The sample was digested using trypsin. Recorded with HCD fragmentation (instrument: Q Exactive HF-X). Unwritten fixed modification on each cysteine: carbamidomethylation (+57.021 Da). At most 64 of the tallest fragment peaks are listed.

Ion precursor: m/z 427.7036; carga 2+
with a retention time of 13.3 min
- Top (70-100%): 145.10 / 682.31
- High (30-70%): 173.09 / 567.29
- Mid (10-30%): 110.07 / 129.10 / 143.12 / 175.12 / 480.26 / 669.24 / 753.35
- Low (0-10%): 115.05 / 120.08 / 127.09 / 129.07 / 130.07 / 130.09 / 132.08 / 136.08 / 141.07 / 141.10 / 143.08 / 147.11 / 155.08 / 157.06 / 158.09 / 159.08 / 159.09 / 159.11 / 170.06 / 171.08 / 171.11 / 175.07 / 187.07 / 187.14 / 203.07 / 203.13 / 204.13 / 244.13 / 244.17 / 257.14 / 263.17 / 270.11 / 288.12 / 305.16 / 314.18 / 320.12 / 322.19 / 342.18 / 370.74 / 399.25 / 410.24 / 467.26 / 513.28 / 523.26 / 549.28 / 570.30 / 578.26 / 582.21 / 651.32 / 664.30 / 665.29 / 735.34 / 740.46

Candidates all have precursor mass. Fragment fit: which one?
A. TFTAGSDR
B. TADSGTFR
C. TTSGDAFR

B, which is TADSGTFR. Matched ions (b and y): 2 for A, 8 for B and 3 for C.

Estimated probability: 99%
Interpreted peaks: 120.08 immonium F | 141.07 internal GT-H2O | 145.10 a2 | 155.08 b2-H2O | 158.09 y1-NH3 | 159.08 internal GT | 173.09 b2 | 175.07 internal DS-CO | 175.12 y1 | 187.07 internal AD | 203.07 internal DS | 270.11 b3-H2O | 288.12 b3 | 305.16 y2-NH3 | 322.19 y2 | 480.26 y4 | 549.28 y5-H2O | 567.29 y5 | 664.30 y6-H2O | 665.29 y6-NH3 | 682.31 y6 | 735.34 y7-H2O | 753.35 y7